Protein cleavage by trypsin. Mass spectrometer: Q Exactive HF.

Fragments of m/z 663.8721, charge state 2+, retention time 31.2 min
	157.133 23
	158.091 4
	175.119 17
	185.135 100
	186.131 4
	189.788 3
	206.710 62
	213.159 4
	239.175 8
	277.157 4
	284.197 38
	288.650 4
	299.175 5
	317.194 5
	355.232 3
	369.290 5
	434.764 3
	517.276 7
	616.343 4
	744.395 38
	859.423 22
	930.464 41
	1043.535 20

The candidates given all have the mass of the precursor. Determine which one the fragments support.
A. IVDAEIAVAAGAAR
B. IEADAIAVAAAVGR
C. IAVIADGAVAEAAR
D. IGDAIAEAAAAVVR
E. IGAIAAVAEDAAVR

Answer C: IAVIADGAVAEAAR. Series b and y, matched ions: 3 for A, 1 for B, 9 for C, 1 for D and 2 for E.

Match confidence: very high
Explained peaks:
a2: 157.13
y1-NH3: 158.09
y1: 175.12
internal VI: 213.16
b3: 284.20
y3: 317.19
internal AVIA: 355.23
y5: 517.28
y6: 616.34
y8: 744.40
y9: 859.42
y10: 930.46
y11: 1043.54